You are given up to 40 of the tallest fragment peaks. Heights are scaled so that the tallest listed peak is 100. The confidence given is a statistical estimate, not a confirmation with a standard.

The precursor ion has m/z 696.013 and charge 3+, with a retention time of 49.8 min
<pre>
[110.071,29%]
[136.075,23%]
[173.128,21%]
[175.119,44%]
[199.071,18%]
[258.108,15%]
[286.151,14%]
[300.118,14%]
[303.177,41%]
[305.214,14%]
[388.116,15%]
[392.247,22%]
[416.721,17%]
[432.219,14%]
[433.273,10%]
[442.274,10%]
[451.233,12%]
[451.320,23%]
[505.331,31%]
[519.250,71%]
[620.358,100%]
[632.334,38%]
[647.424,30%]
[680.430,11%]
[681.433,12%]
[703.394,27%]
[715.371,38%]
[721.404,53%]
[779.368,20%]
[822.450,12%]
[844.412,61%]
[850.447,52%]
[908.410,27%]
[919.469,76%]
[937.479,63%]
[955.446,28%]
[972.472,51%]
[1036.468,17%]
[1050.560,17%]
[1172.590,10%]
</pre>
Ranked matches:
  [TMTpro]-SLDTESLQEM[Oxidation]ISEQR (high)
Monoisotopic mass: 2085.0221 Da; Cleavages seen: 14 of 14; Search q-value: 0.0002; Residues the ladder does not order: none
Fragment ions:
<pre>
[110.071,29%] ?
[136.075,23%] ?
[173.128,21%] ?
[175.119,44%] y1
[199.071,18%] ?
[258.108,15%] QE internal
[286.151,14%] y2-NH3
[300.118,14%] ?
[303.177,41%] y2
[305.214,14%] whole tag
[388.116,15%] ?
[392.247,22%] b1
[416.721,17%] ?
[432.219,14%] y3
[433.273,10%] ?
[442.274,10%] ?
[451.233,12%] ?
[451.320,23%] ?
[505.331,31%] b2
[519.250,71%] y4
[620.358,100%] b3
[632.334,38%] y5
[647.424,30%] ?
[680.430,11%] ?
[681.433,12%] ?
[703.394,27%] b4-H2O
[715.371,38%] y6-CH4SO
[721.404,53%] b4
[779.368,20%] y6
[822.450,12%] a5
[844.412,61%] y7-CH4SO
[850.447,52%] b5
[908.410,27%] y7
[919.469,76%] b6-H2O
[937.479,63%] b6
[955.446,28%] ?
[972.472,51%] y8-CH4SO
[1036.468,17%] y8
[1050.560,17%] b7
[1172.590,10%] y10-CH4SO
</pre>

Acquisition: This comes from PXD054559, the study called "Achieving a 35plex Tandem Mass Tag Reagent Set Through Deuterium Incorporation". The specimen is from Homo sapiens. Experimental condition: material: cells. The enzyme used for digestion was trypsin. Fragmentation = HCD.